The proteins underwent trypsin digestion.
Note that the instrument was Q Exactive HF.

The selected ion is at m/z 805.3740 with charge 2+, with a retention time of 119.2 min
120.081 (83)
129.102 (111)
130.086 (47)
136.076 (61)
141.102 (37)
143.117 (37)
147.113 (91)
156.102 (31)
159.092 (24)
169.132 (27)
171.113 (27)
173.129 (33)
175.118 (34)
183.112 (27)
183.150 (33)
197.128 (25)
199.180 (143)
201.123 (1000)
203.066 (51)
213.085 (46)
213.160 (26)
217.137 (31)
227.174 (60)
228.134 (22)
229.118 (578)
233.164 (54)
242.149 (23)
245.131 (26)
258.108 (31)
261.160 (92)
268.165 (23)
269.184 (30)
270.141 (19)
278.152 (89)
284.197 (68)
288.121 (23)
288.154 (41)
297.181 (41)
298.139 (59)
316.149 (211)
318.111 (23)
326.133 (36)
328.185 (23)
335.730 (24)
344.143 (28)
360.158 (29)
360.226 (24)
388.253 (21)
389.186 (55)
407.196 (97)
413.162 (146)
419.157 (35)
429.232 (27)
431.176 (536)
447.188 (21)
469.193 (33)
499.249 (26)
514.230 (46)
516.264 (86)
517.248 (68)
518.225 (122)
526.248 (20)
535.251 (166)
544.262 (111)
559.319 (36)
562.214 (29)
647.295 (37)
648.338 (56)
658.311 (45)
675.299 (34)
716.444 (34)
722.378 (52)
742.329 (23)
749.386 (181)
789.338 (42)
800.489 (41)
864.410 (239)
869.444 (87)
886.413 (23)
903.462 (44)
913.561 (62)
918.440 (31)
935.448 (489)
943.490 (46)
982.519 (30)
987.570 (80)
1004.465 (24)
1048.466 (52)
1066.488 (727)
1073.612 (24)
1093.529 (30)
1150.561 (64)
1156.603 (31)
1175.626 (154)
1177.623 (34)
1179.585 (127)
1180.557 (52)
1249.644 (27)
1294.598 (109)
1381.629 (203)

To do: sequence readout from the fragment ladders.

The precursor at m/z 805.3740, charge 2+, has a neutral mass of 1608.733 Da.

Take water plus a proton (19.018) as the start and read the y series from the C-terminus:
y1 147.113: +128.095 = K
y2 278.152: +131.039 = M
y3 407.196: +129.044 = E
y4 535.251: +128.055 = Q
y5 648.338: +113.087 = L/I
y6 749.386: +101.048 = T
y7 864.410: +115.024 = D
y8 935.448: +71.038 = A
y9 1066.488: +131.040 = M
y10 1179.585: +113.097 = L/I
y11 1294.598: +115.013 = D
y12 1381.629: +87.031 = S
Remainder from the last y ion to MH+: 228.11 = a gap consistent with D + L/I, or E + V, or M + P

b series, read from the N-terminus, starting from a proton (1.007):
b2 229.118: +228.111 = a gap consistent with D + L/I, or E + V, or M + P
b3 316.149: +87.031 = S
b4 431.176: +115.027 = D
b5 544.262: +113.086 = L/I
b6 675.299: +131.037 = M

What the steps support is [gap 228.111]SDLMADTLQEMK; they leave the rest open. Any L could be I.

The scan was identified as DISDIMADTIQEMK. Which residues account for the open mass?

228.111 Da is DI, whose residues add up to 228.111.
Whole peptide: calculated 1608.738 Da, measured 1608.733.

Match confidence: near certain, 99%
Fragment matches: [(129.102, "y(1)-H2O"), (130.086, "y(1)-NH3"), (147.113, "y(1)"), (201.123, "a(2)"), (203.066, "SD internal"), (217.137, "IM-CO internal"), (229.118, "b(2)"), (242.149, "IQ internal"), (245.131, "IM internal"), (258.108, "QE internal"), (278.152, "y(2)"), (288.121, "ADT internal"), (288.154, "a(3)"), (298.139, "b(3)-H2O"), (316.149, "b(3)"), (318.111, "MAD internal"), (360.158, "DIM internal"), (389.186, "y(3)-H2O"), (407.196, "y(3)"), (413.162, "b(4)-H2O"), (419.157, "MADT internal"), (429.232, "ISDI internal"), (431.176, "b(4)"), (447.188, "SDIM internal"), (516.264, "a(5)"), (517.248, "y(4)-H2O"), (518.225, "y(4)-NH3"), (526.248, "b(5)-H2O"), (535.251, "y(4)"), (544.262, "b(5)"), (648.338, "y(5)"), (675.299, "b(6)"), (749.386, "y(6)"), (864.410, "y(7)"), (935.448, "y(8)"), (1048.466, "y(9)-H2O"), (1066.488, "y(9)"), (1179.585, "y(10)"), (1294.598, "y(11)"), (1381.629, "y(12)")]